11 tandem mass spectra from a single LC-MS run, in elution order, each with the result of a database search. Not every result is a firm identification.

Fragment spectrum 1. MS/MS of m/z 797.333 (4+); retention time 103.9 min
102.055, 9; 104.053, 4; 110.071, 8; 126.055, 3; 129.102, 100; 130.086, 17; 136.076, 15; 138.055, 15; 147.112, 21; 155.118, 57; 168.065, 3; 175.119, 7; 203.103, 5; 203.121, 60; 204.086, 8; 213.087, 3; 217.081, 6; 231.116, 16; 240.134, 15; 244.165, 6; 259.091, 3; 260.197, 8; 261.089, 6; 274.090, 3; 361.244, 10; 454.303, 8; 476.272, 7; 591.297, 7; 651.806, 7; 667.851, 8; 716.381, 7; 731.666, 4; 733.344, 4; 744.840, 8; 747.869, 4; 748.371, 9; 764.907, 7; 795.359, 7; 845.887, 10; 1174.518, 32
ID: VMEEKDEYS[Phospho]SSETTGEKPEQNDDDTIK via the M+2 peak, probability 0.30; or VMEEKDEYSS[Phospho]SETTGEKPEQNDDDTIK via the M+2 peak, probability 0.25; or VMEEKDEYSSS[Phospho]ETTGEKPEQNDDDTIK via the M+2 peak, probability 0.20; or VMEEKDEY[Phospho]SSSETTGEKPEQNDDDTIK via the M+2 peak, probability 0.15
The fragments leave the site open.
Protein match: Biorientation of chromosomes in cell division protein 1-like 1 (BOD1L1, Q8NFC6)
Interpreted peaks (first sequence): 102.055 imm(E), 104.053 imm(M), 129.102 y1-H2O, 130.086 y1-NH3, 136.076 imm(Y), 147.112 y1, 203.103 int. TT, 203.121 a2, 217.081 int. SE, 231.116 b2, 259.091 int. EE, 260.197 y2, 261.089 int. ME, 361.244 y3, 476.272 y4, 591.297 y5, 651.806 y11++, 744.840 y13++, 795.359 y14++, 845.887 y15++, 1174.518 y10

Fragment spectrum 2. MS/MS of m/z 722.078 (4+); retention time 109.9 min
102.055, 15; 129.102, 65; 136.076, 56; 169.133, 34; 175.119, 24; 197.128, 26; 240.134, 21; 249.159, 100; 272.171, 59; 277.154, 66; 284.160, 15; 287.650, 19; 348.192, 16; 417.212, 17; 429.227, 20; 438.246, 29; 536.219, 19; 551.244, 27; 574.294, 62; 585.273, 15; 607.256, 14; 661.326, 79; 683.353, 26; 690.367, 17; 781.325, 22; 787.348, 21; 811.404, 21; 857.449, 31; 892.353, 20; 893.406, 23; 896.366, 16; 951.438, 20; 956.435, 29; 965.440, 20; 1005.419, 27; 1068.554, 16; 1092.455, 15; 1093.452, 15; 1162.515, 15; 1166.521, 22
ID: VRAS[Phospho]SDGEGTMSRPASVDGSPVSPSTNR via the M+1 peak, probability 0.20; or VRASS[Phospho]DGEGTMSRPASVDGSPVSPSTNR via the M+1 peak, probability 0.20; or VRASSDGEGTMSRPAS[Phospho]VDGSPVSPSTNR via the M+1 peak, probability 0.05; or VRASSDGEGTMS[Phospho]RPASVDGSPVSPSTNR via the M+1 peak, probability 0.05
The fragments leave the site open.
Interpreted peaks (first sequence): 102.055 imm(E), 175.119 y1, 284.160 int. SPV, 287.650 y5++, 429.227 y8++, 574.294 y5, 661.326 y6, 857.449 y8, 893.406 b18-H3PO4++, 965.440 b20-H3PO4++, 1005.419 b20-H2O++

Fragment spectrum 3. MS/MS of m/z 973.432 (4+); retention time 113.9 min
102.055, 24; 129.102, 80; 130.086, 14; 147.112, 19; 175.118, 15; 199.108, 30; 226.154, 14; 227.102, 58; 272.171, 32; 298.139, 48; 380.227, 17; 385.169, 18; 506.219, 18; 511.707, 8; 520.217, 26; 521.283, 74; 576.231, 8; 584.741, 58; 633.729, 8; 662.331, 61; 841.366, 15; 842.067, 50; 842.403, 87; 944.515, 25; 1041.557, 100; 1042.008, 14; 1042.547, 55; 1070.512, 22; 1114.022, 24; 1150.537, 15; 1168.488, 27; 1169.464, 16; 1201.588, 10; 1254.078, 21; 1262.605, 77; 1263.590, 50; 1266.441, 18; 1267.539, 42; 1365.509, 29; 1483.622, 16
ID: KPAEEGNDS[Phospho]EEVPEASGPQNDGKELC[Carbamidomethyl]PPGKPTTSEK via the M+2 peak, probability 0.90
Modifications: phosphorylation on S9 and carbamidomethylation on C26
Share of listed intensity explained: 83%
Protein match: Protein SSX2 (SSX2, Q16385)
Order not fixed by the main ion series: K1-P2, A3-D8, S9-E11, P13-A15, P18-L25, P28-K30, P31-E35
Interpreted peaks: 102.055 imm(E), 129.102 y1-H2O, 130.086 y1-NH3, 147.112 y1, 199.108 int. PT, 226.154 b2, 227.102 int. PE, 298.139 b6-NH3++, 380.227 int. PPGK, 385.169 int. PEAS, 520.217 b10-H3PO4++, 521.283 y10++, 584.741 b11-H3PO4++, 633.729 b11++, 662.331 y6, 841.366 b8, 842.067 y24+++, 842.403 y24+++ M+1, 944.515 y9, 1041.557 y10, 1042.008 y19++, 1070.512 y20++, 1114.022 y21++, 1168.488 b11-H3PO4, 1201.588 y11, 1254.078 y24-NH3++, 1262.605 y24++, 1266.441 b11, 1267.539 b12-H3PO4, 1365.509 b12

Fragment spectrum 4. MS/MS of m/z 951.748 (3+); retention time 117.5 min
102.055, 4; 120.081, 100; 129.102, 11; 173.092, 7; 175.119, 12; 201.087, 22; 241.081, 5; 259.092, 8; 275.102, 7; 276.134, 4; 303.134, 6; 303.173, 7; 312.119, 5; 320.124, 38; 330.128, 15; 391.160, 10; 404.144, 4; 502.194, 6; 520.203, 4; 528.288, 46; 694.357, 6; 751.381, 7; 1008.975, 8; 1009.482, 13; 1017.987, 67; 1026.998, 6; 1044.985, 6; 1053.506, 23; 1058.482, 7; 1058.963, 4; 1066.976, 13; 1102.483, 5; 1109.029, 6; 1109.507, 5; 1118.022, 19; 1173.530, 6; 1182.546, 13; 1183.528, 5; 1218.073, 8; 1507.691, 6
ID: DGFAEEAPSTSRGPGGSQGSQGPS[Phospho]PQGAR via the M+1 peak, probability 0.85
Modifications: phosphorylation on S24
Share of listed intensity explained: 80%
Protein match: Non-structural maintenance of chromosomes element 3 homolog (NSMCE3, Q96MG7)
Order not fixed by the main ion series: D1-F3, E6-A7, P8-S24, P25-A28
Interpreted peaks: 102.055 imm(E), 120.081 imm(F), 173.092 int. AE-CO, 175.119 y1, 201.087 int. AE, 241.081 int. EE-H2O, 259.092 int. EE, 276.134 int. GFA, 312.119 int. AEE-H2O, 320.124 b3, 330.128 int. AEE, 391.160 b4, 502.194 b5-H2O, 520.203 b5, 528.288 y5, 694.357 y7-H3PO4, 751.381 y8-H3PO4, 1017.987 y22-H3PO4++, 1053.506 y23-H3PO4++, 1066.976 y22++, 1118.022 y24-H3PO4++, 1182.546 y25-H3PO4++, 1218.073 y26-H3PO4++

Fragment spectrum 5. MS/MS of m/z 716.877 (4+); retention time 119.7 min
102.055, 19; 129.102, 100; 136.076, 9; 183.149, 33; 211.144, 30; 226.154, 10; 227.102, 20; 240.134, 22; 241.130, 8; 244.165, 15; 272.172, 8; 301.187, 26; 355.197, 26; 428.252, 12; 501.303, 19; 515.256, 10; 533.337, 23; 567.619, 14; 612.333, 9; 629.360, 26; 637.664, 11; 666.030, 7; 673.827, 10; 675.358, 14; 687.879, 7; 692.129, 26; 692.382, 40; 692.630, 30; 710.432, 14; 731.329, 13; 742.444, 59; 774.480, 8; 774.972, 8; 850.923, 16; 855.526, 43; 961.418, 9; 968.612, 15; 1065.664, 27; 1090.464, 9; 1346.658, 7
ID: TRTS[Phospho]SSETEEKKPEKPLILQSLGPK via the M+1 peak, probability 0.30; or TRTSS[Phospho]SETEEKKPEKPLILQSLGPK via the M+1 peak, probability 0.25; or TRTSSS[Phospho]ETEEKKPEKPLILQSLGPK via the M+1 peak, probability 0.15; or TRT[Phospho]SSSETEEKKPEKPLILQSLGPK via the M+1 peak, probability 0.10
The fragments leave the site open.
Protein match: CD2-associated protein (CD2AP, Q9Y5K6)
Interpreted peaks (first sequence): 102.055 imm(E), 129.102 y1-H2O, 183.149 int. PL-CO, 211.144 int. PL, 226.154 y2-H2O, 227.102 int. PE, 241.130 b2-NH3, 244.165 y2, 301.187 y3, 355.197 int. KPE, 501.303 y5, 515.256 b5-H3PO4, 533.337 y10++, 612.333 y6-NH3, 629.360 y6, 673.827 b12-H3PO4++, 692.129 p-H3PO4++++, 692.382 p-H3PO4++++ M+1, 692.630 p-H3PO4++++ M+2, 710.432 y13++, 731.329 b7-H3PO4, 742.444 y7, 774.480 y14++, 850.923 b15-H3PO4++, 855.526 y8, 961.418 b9-H3PO4, 968.612 y9, 1065.664 y10, 1090.464 b10-H3PO4, 1346.658 b12-H3PO4

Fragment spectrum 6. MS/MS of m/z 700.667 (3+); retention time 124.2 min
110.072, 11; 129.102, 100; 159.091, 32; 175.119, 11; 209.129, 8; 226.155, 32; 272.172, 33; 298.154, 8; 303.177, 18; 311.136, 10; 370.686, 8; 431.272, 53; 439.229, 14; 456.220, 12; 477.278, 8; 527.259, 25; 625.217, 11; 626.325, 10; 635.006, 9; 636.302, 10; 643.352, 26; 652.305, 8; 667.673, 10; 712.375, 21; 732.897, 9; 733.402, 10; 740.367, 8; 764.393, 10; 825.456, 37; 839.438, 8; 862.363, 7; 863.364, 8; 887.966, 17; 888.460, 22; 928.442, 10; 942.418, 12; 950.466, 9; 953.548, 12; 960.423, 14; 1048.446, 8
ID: KPSGS[Phospho]PDLWKLS[Phospho]PDQRK via the M+1 peak, probability 0.70; or KPS[Phospho]GSPDLWKLS[Phospho]PDQRK via the M+1 peak, probability 0.30
The fragments leave the site open.
Protein match: Chromosome alignment-maintaining phosphoprotein 1 (CHAMP1, Q96JM3)
Interpreted peaks (first sequence): 129.102 y1-H2O, 159.091 imm(W), 209.129 b2-NH3, 226.155 b2, 431.272 y3, 439.229 b5-H3PO4, 477.278 y8-H3PO4++, 626.325 y5-NH3, 643.352 y5, 667.673 p-H3PO4+++, 712.375 y6-H3PO4, 732.897 y12-H3PO4++, 733.402 y12-H3PO4++ M+1, 764.393 b8-H3PO4, 825.456 y7-H3PO4, 862.363 b8, 863.364 b8 M+1, 950.466 b9-H3PO4, 953.548 y8-H3PO4, 1048.446 b9

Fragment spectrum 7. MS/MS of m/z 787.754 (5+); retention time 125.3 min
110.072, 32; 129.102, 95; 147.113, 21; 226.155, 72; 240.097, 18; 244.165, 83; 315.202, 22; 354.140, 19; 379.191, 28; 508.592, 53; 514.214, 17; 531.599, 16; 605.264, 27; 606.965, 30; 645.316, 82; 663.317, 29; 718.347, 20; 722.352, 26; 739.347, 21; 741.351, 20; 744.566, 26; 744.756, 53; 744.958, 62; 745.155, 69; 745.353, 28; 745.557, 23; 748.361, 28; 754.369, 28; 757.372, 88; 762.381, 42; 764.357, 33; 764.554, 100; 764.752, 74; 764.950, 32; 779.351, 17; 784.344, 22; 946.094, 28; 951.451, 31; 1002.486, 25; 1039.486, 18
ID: QQDLHLESPQRQPEYS[Phospho]PES[Phospho]PRC[Carbamidomethyl]QPKPSEEAPK via the M+2 peak, probability 0.40; or QQDLHLESPQRQPEY[Phospho]SPES[Phospho]PRC[Carbamidomethyl]QPKPSEEAPK via the M+2 peak, probability 0.10
The fragments leave the site open.
Interpreted peaks (first sequence): 110.072 imm(H), 129.102 y1-H2O, 147.113 y1, 226.155 y2-H2O, 240.097 b2-NH3, 244.165 y2, 315.202 y3, 354.140 b3-H2O, 379.191 y7++, 508.592 y13+++, 514.214 int. PSEEA, 605.264 b5-NH3, 718.347 b6-NH3, 722.352 b12-NH3++, 757.372 y7, 762.381 y13++, 951.451 b8

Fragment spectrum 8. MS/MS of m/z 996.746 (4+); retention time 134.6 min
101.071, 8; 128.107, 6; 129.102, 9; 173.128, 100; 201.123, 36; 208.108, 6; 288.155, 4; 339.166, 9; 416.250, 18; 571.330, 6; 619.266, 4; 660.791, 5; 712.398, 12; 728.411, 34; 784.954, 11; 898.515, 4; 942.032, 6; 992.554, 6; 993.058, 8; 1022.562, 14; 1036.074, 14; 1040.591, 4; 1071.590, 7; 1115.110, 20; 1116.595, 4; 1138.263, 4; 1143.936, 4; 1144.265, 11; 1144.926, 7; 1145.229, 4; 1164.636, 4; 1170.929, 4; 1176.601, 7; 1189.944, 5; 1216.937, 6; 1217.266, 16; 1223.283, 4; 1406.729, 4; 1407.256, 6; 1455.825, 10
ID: TVSS[Phospho]PPTS[Phospho]PRPGSAATVSASTSNIIPPRHQKPAGAPATK via the M+2 peak, probability 0.40; or TVSS[Phospho]PPTSPRPGS[Phospho]AATVSASTSNIIPPRHQKPAGAPATK via the M+2 peak, probability 0.10; or TVSSPPTS[Phospho]PRPGS[Phospho]AATVSASTSNIIPPRHQKPAGAPATK via the M+2 peak, probability 0.10; or TVSS[Phospho]PPT[Phospho]SPRPGSAATVSASTSNIIPPRHQKPAGAPATK via the M+2 peak, probability 0.05
The fragments leave the site open.
Interpreted peaks (first sequence): 101.071 imm(Q), 129.102 y1-H2O, 173.128 a2, 201.123 b2, 288.155 b3, 416.250 y4, 712.398 y8, 728.411 y14++, 784.954 y15++, 898.515 y17++, 942.032 y18++, 992.554 y19++, 993.058 y19++ M+1, 1022.562 y31+++, 1036.074 y20++, 1071.590 y21++, 1115.110 y22++, 1144.265 y34+++, 1164.636 y23++, 1176.601 y35+++, 1455.825 y14

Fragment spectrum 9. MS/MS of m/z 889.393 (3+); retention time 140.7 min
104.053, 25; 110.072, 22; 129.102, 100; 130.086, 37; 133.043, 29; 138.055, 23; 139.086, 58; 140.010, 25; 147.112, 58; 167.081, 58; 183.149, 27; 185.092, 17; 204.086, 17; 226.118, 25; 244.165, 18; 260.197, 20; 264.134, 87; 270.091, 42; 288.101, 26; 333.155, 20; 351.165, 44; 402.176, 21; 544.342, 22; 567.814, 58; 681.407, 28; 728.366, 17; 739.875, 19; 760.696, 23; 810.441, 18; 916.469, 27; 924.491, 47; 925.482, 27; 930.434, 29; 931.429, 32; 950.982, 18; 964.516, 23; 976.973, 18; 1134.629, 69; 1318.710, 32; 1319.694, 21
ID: MSS[Phospho]PPSS[Phospho]PQKC[Carbamidomethyl]PSPINEHNGLIK via the M+1 peak, probability 0.65; or MS[Phospho]SPPSS[Phospho]PQKC[Carbamidomethyl]PSPINEHNGLIK via the M+1 peak, probability 0.20; or MSSPPS[Phospho]S[Phospho]PQKC[Carbamidomethyl]PSPINEHNGLIK via the M+1 peak, probability 0.10
The fragments leave the site open.
Protein match: Fibronectin type-III domain-containing protein 3A (FNDC3A, Q9Y2H6)
Interpreted peaks (first sequence): 104.053 imm(M), 110.072 imm(H), 129.102 y1-H2O, 130.086 y1-NH3, 133.043 imm(C(cam)), 147.112 y1, 260.197 y2, 288.101 b3-H3PO4, 544.342 y5, 567.814 y10++, 681.407 y6, 739.875 y13++, 760.696 y20+++, 810.441 y7, 916.469 y16++, 924.491 y8, 950.982 y17-H3PO4++, 1134.629 y10, 1318.710 y12

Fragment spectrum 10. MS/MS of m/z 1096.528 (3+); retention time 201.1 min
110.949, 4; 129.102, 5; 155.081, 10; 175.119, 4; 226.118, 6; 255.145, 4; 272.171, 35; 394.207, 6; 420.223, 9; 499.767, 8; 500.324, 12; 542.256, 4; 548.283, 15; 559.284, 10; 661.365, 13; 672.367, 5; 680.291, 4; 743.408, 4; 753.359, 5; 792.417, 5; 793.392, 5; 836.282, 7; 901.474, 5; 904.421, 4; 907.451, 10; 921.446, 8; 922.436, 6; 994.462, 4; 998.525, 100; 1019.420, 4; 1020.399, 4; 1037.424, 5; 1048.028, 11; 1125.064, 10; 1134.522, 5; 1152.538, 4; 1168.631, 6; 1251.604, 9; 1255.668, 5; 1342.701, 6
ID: QSS[Phospho]PSTNAALPGPPAQLMDSSAVPGTALGTEPR via the M+2 peak, probability 0.55; or QS[Phospho]SPSTNAALPGPPAQLMDSSAVPGTALGTEPR via the M+2 peak, probability 0.15; or QSSPS[Phospho]TNAALPGPPAQLMDSSAVPGTALGTEPR via the M+2 peak, probability 0.15; or QSSPST[Phospho]NAALPGPPAQLMDSSAVPGTALGTEPR via the M+2 peak, probability 0.05
The fragments leave the site open.
Protein match: Helicase ARIP4 (RAD54L2, Q9Y4B4)
Interpreted peaks (first sequence): 155.081 int. PG, 175.119 y1, 255.145 y2-NH3, 272.171 y2, 394.207 int. PPAQ, 420.223 int. PGPPA, 499.767 y10++, 542.256 y5-NH3, 548.283 int. PGPPAQ, 559.284 y5, 672.367 y6, 743.408 y7, 836.282 b8-NH3, 901.474 y9, 998.525 y10, 1019.420 b10-H2O, 1020.399 b10-NH3, 1037.424 b10, 1048.028 y21++, 1125.064 y23++, 1168.631 y12, 1255.668 y13, 1342.701 y14

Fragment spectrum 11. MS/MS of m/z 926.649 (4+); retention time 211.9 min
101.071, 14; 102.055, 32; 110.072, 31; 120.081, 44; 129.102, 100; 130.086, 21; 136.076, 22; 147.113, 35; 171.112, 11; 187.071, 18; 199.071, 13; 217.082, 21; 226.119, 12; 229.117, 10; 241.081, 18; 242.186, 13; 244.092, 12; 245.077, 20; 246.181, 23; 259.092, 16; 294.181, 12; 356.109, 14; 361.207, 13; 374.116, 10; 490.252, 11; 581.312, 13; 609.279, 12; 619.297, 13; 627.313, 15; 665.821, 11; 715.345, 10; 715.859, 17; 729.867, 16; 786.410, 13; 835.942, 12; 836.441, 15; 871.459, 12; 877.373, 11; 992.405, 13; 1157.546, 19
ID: TDADS[Phospho]ESDNSDNNTIFVQGLGEGVSTDQVGEFFK via the M+1 peak, probability 0.20; or TDADSES[Phospho]DNSDNNTIFVQGLGEGVSTDQVGEFFK via the M+1 peak, probability 0.15; or TDADSESDNS[Phospho]DNNTIFVQGLGEGVSTDQVGEFFK via the M+1 peak, probability 0.15; or TDADSESDNSDNNT[Phospho]IFVQGLGEGVSTDQVGEFFK via the M+1 peak, probability 0.05
The fragments leave the site open.
Interpreted peaks (first sequence): 101.071 imm(Q), 102.055 imm(E), 120.081 imm(F), 129.102 y1-H2O, 130.086 y1-NH3, 147.113 y1, 199.071 b2-H2O, 217.082 b2, 244.092 int. GEG, 294.181 y2, 627.313 y5, 1157.546 y10

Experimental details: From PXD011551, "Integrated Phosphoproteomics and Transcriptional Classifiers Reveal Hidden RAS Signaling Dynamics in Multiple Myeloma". Biological source: Homo sapiens. Sample conditions: health: multiple myeloma; strain: AMO-1; extract: phosphopeptide enrichment (Fe3+-IMAC). The protease used was trypsin. Mass spectrometer Q Exactive Plus, fragmentation HCD.